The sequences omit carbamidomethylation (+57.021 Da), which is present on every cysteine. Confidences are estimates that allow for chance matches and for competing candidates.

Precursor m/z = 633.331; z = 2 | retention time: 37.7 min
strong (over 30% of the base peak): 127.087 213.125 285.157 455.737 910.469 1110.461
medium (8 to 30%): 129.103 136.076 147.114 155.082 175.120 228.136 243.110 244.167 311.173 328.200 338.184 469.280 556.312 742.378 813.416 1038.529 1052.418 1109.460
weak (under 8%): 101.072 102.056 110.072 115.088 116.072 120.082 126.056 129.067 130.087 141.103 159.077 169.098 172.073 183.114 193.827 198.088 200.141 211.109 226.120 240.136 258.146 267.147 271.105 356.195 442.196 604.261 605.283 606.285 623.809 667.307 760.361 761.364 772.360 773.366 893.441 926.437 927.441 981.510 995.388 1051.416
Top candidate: LNGAPAGESPQPK [99%]
Mods: none; Formula: C54H88N16O19; Monoisotopic mass: 1264.6412 Da; Matched intensity: 57%; Protein match: Protein Niban 2 (NIBAN2, Q96TA1); Protein positions: 673-685; Species: Homo sapiens
Identified fragments: 101.072 immonium Q; 102.056 immonium E; 129.067 internal GA; 129.103 y1-18; 130.087 y1-17; 141.103 internal AP-28; 147.114 y1; 169.098 internal AP; 172.073 internal NG; 200.141 a2; 211.109 b2-17; 226.120 internal PQ; 228.136 b2; 240.136 internal APA; 243.110 internal NGA; 244.167 y2; 267.147 b3-18; 285.157 b3; 328.200 a4; 338.184 b4-18; 356.195 b4; 442.196 internal ESPQ; 455.737 y9^2; 469.280 y4; 556.312 y5; 742.378 y7; 813.416 y8; 893.441 y9-17; 910.469 y9; 981.510 y10; 1038.529 y11

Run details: The biological source of the sample is Homo sapiens. Recorded for this sample: material: saliva; clinical group: healthy; fraction: 6. Note that fragmentation was by HCD.